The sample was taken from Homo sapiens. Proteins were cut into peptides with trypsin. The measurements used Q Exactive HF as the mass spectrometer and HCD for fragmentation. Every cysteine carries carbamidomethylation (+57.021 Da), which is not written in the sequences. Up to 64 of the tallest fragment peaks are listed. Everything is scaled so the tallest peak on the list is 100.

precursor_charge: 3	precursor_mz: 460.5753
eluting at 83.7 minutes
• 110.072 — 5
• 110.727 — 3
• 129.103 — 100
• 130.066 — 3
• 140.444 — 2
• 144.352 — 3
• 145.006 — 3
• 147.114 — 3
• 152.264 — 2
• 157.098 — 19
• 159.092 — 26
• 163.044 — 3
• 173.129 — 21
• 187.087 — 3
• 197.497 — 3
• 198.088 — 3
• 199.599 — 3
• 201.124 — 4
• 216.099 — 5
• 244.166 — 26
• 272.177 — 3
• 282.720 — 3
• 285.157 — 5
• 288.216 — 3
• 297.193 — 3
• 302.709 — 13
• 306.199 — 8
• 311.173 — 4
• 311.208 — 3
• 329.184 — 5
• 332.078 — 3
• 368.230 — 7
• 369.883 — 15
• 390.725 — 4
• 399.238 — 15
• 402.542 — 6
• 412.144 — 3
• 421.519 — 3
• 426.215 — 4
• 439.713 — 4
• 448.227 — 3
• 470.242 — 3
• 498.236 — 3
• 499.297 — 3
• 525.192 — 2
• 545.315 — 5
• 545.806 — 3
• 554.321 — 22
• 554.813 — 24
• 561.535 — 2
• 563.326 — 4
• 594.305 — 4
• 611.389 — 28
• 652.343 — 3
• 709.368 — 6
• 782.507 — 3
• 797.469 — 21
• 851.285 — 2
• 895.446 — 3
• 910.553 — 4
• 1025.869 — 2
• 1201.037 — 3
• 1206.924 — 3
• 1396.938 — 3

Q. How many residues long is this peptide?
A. Length: 12 residues.

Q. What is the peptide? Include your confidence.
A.
1. GVQSLWGS(ph)LKPK 99%

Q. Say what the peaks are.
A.
129.103,a2
147.114,y1
157.098,b2
159.092,immonium W
173.129,int SL-CO
198.088,int QS-H2O
201.124,int SL
216.099,int QS
244.166,y2
285.157,b3
306.199,y6-H3PO4++
311.173,int QSL-H2O
329.184,int QSL
399.238,y7-H3PO4++
439.713,y7-NH3++
448.227,y7++
499.297,y9-H3PO4++
563.326,y10-H3PO4++
611.389,y6-H3PO4
652.343,y5
709.368,y6
797.469,y7-H3PO4
895.446,y7
910.553,y8-H3PO4